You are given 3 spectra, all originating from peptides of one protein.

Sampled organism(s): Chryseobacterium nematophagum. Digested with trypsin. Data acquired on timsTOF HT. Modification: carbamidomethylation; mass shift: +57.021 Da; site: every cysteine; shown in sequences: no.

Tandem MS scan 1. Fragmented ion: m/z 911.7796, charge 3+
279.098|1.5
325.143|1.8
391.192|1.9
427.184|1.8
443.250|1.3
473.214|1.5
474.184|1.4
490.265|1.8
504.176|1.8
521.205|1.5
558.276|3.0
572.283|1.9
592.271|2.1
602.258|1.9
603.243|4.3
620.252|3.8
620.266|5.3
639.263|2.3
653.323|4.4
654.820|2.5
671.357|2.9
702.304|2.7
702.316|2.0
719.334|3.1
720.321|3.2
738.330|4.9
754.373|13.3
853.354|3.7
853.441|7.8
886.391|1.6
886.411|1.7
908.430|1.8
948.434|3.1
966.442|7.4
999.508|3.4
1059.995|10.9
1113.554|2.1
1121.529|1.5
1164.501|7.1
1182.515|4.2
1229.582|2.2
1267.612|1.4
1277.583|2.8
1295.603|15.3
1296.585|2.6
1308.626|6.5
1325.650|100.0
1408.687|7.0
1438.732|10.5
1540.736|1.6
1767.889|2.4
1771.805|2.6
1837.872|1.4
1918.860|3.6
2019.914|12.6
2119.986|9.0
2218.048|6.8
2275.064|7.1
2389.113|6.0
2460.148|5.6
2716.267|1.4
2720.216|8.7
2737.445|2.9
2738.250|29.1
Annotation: y3 391.192 | int ISEI 443.250 | int PNNF 473.214 | b5-18 474.184 | y4 490.265 | int PNNFV 572.283 | b6 639.263 | y5 653.323 | y11-17(2+) 654.820 | b7-18 720.321 | b7 738.330 | y6 754.373 | b8 853.354 | y7 853.441 | b9-18 948.434 | b9 966.442 | b11-18 1164.501 | b11 1182.515 | a12 1267.612 | b12-18 1277.583 | b12 1295.603 | y11-17 1308.626 | y11 1325.650 | b13 1408.687 | y12 1438.732 | y15 1767.889
Suggested sequence: SSTTDFVDISEIIPNNFVTYVTDR (confident)

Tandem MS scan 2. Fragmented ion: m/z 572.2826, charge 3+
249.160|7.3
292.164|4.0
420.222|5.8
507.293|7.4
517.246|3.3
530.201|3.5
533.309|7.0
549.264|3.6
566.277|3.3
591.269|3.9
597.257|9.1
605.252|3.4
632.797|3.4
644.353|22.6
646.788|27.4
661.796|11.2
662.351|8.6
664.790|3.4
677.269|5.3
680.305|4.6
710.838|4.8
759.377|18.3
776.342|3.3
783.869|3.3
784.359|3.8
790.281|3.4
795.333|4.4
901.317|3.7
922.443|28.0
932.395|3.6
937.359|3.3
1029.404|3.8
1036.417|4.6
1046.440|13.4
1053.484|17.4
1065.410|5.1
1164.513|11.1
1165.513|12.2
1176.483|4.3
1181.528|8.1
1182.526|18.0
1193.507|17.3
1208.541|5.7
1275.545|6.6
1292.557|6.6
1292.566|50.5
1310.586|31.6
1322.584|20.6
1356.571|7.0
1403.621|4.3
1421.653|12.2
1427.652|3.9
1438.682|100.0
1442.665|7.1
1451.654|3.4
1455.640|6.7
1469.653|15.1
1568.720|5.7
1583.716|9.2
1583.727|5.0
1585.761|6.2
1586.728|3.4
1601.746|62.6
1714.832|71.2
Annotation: a2 249.160 | int YK 292.164 | int YKQ 420.222 | y4 507.293 | int KQEM 517.246 | int YDHN 530.201 | b4 533.309 | int YKQE 549.264 | p-18(3+) 566.277 | y5 644.353 | y10-18(2+) 646.788 | b10(2+) 661.796 | b5 662.351 | y11-18(2+) 710.838 | y6 759.377 | y7 922.443 | y8 1053.484 | y9-18 1164.513 | y9-18 13C 1165.513 | y9 1182.526 | b9 1208.541 | y10-18 1292.566 | y10 1310.586 | b10 1322.584 | y11-17 1421.653 | y11 1438.682 | b11-18 1451.654 | b11 1469.653 | b12 1568.720 | y12-18 1583.727 | y12 1601.746 | p 1714.832
Suggested sequence: LYKQEMYDHNFVK (confident)

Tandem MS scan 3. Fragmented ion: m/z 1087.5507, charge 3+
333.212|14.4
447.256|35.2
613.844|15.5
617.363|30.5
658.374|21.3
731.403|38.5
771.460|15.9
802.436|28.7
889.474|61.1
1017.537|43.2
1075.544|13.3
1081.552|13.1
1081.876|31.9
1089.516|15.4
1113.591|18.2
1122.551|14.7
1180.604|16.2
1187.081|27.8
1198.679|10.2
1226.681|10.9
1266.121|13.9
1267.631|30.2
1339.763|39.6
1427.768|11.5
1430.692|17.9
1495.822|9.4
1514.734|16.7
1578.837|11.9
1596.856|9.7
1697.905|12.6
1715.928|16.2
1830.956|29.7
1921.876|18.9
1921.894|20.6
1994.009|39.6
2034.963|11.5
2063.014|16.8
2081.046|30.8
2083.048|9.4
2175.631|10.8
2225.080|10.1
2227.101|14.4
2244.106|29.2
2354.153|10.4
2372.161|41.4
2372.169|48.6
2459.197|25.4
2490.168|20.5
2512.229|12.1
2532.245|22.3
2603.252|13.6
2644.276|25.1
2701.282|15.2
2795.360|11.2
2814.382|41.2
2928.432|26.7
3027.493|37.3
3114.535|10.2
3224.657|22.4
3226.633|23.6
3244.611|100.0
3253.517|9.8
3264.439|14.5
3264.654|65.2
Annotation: y3 333.212 | y4 447.256 | b11(2+) 613.844 | y6 617.363 | b6 658.374 | y7 731.403 | b7 771.460 | y8 802.436 | y9 889.474 | y10 1017.537 | p-18(3+) 1081.552 | p-17(3+) 1081.876 | b10 1113.591 | b20(2+) 1122.551 | y11 1180.604 | a11 1198.679 | b11 1226.681 | y12 1267.631 | b12 1339.763 | y13 1430.692 | b14-18 1495.822 | b15-18 1596.856 | b16-18 1697.905 | b16 1715.928 | b17 1830.956 | y18 1921.876 | b18 1994.009 | y19 2034.963 | b19-18 2063.014 | b19 2081.046 | b20-17 2227.101 | b20 2244.106 | b21-18 2354.153 | b21 2372.161 | b22 2459.197 | y23 2490.168 | b23-18 2512.229 | y24 2603.252 | b24 2644.276 | b25 2701.282 | b26 2814.382 | b27 2928.432 | b28 3027.493 | b29 3114.535
Suggested sequence: KVTSEILNNNLISSTTDYSYQSANGLNVSK (confident)

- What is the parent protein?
  RHS repeat protein (D1632_15390, A0A3M7L862).

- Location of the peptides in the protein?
  LYKQEMYDHNFVK (705-717), SSTTDFVDISEIIPNNFVTYVTDR (720-743), KVTSEILNNNLISSTTDYSYQSANGLNVSK (762-791).

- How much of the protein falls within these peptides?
  7% coverage, from 67 of 1014 residues.